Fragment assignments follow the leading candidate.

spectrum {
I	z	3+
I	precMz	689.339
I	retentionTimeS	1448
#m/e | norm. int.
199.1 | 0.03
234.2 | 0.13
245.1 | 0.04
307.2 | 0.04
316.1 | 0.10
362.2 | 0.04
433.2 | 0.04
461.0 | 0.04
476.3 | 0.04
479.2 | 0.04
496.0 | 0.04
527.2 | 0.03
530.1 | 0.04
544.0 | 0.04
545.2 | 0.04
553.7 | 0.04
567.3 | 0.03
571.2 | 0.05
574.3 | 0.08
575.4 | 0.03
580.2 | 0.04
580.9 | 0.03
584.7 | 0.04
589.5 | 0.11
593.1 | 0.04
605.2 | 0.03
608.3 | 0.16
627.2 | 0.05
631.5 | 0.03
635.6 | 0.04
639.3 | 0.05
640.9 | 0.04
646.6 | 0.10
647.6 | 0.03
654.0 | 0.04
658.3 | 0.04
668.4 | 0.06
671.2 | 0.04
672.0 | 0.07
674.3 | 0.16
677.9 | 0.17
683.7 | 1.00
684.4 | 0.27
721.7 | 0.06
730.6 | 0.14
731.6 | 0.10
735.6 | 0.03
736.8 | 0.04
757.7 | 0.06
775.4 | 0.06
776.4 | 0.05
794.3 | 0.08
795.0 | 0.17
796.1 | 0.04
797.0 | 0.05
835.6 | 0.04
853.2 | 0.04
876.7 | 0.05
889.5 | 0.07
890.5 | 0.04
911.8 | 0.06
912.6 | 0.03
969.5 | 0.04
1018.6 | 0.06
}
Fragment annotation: {"234.2": "y2 +SK", "362.2": "y3 +Q", "775.4": "y7", "889.5": "y8 +N", "1018.6": "y9 +E", "674.3": "y12(2+) +AEK", "911.8": "y16(2+)", "608.3": "y16(3+)", "245.1": "b2 +ED", "316.1": "b3 +A", "479.2": "b4 +Y", "589.5": "y5 or b10(2+)", "646.6": "b11(2+) or y17(3+)", "730.6": "y13(2+) or b13-18(2+)", "683.7": "precursor-18(3+)", "890.5": "y8 M+1"}
Ranked matches:
1. EDAYKIAEKENGENLQSK 99%
Modified residues: none | Formula: C87H140N24O34 | Calculated mass: 2064.9964 Da | Precursor neutral mass: 2064.995 Da | Stretches of unproven order: E1-D2, K5-I6, A7-K9, G12-L15, S17-K18

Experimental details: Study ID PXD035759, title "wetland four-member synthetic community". Cell pellets lysed in SDS/DTT buffer at 60 °C, TCA/acetone precipitation, filter-aided sample preparation with Trypsin/LysC digestion; 2D-LC-MS/MS, label-free, on an Orbitrap instrument. Recorded for this sample: organism: Ruminiclostridium cellulolyticum + Desulfovibrio vulgaris + Methanospirillum hungatei + Methanosaeta concilii; strain: H10 + Hildenborough + JF-1 + GP6; material: cells (quad-culture cell pellet); medium: modified VM medium with 10 g/L cellulose. Proteins were proteolysed with trypsin. MS2 spectra: HCD, acquired on LTQ Orbitrap Elite. Expect fragment mass errors of up to 0.5 m/z.